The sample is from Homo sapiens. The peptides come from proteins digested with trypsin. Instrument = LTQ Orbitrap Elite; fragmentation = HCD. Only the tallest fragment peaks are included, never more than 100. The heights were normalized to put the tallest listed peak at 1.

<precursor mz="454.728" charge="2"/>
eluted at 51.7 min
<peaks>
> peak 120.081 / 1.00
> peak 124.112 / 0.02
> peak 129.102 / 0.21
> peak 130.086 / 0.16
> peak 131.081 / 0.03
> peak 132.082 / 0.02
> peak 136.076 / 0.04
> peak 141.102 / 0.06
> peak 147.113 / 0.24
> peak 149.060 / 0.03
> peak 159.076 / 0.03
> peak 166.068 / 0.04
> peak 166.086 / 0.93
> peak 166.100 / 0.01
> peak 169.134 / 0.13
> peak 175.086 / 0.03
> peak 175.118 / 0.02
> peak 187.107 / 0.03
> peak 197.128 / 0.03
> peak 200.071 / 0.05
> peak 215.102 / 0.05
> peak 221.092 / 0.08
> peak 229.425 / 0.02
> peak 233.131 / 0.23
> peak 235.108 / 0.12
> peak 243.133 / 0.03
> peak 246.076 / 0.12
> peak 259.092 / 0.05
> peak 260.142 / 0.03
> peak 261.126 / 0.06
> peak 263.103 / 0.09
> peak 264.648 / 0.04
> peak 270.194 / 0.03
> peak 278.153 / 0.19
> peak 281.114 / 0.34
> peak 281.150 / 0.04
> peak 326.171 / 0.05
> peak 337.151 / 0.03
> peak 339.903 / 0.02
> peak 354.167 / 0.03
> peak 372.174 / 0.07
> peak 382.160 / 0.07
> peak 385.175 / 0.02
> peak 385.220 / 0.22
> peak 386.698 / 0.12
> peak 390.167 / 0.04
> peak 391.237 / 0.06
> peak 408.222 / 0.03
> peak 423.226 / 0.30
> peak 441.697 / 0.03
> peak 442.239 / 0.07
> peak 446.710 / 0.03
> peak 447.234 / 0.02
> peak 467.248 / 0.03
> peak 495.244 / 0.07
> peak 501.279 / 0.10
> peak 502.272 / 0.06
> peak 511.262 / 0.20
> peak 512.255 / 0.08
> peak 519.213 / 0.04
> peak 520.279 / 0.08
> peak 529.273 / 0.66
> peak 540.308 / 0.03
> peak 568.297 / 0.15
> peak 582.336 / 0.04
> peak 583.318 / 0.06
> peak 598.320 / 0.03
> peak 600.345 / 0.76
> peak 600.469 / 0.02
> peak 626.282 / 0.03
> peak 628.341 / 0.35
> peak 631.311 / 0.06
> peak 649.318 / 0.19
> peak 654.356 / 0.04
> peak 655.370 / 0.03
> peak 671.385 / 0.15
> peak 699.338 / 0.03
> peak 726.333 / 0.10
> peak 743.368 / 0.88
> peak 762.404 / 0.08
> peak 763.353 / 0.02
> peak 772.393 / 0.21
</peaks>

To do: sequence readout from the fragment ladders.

The precursor is at m/z 454.728, its charge is 2+, and its neutral mass is 907.441 Da.

b series from the N-terminal end, starting value H+ (1.007):
b2 270.194: +269.187 = a gap that could be L/I + R
b3 385.220: +115.026 = D
b4 442.239: +57.019 = G
b5 529.273: +87.034 = S
b6 628.341: +99.068 = V
b7 743.368: +115.027 = D
From: last b ion; to: whole peptide (MH+ - H2O); difference: 147.07 = F

Putting the steps together: (269.187 Da)DGSVDF. This is not a full sequence.

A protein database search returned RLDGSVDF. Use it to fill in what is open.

269.187 = RL (calculated 269.185)
Total: 907.440 Da calculated, 907.441 Da from the precursor.

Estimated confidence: almost certain
Assigned peaks:
166.086: y1
281.114: y2
270.194: b2
385.220: b3
442.239: b4
529.273: b5
628.341: b6
743.368: b7
263.103: y2-H2O
511.262: b5-H2O
501.279: a5
600.345: a6
187.107: internal SV
215.102: internal VD
120.081: Imm-F